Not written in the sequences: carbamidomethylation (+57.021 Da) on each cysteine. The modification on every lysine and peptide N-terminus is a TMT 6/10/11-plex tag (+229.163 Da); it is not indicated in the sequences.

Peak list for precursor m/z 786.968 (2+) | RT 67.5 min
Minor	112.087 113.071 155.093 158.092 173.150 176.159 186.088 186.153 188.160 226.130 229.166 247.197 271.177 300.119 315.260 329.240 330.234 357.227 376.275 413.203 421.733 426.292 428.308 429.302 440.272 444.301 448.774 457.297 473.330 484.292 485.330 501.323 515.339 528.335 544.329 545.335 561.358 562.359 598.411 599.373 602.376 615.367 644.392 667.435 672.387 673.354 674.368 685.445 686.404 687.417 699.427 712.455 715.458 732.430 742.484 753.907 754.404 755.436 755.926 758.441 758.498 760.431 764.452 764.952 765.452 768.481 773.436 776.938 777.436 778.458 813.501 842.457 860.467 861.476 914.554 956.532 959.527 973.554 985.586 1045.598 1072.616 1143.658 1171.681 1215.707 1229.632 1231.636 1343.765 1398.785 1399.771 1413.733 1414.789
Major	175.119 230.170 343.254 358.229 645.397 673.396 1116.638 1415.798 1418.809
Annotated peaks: 175.119 -> y(1); 760.431 -> y(7); 861.476 -> y(8); 1045.598 -> y(10); 1116.638 -> y(11); 1215.707 -> y(12); 358.229 -> b(1); 457.297 -> b(2); 528.335 -> b(3); 599.373 -> b(4); 712.455 -> b(5); 813.501 -> b(6); 914.554 -> b(7); 985.586 -> b(8); 158.092 -> y(1)-NH3; 271.177 -> y(2)-NH3; 440.272 -> b(2)-NH3; 330.234 -> a(1); 429.302 -> a(2); 778.458 -> precursor-NH3++; 112.087 -> Imm-R-NH3; 230.170 -> tag ion
Peptide candidates:
#1 QVAALTTAQTALR (99%)
Elemental formula: C65[13C]4H122N19[15N]O21; Calculated monoisotopic mass: 1571.9198 Da; Precursor neutral mass: 1571.921 Da

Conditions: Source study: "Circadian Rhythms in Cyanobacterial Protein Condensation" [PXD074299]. Sample origin: Synechococcus elongatus PCC 7942 = FACHB-805. Sample conditions: strain: PCC 7942; time: dusk; extract: insoluble pellet fraction. Protein cleavage by trypsin. The spectra come from Orbitrap Fusion Lumos, and fragmentation was by HCD.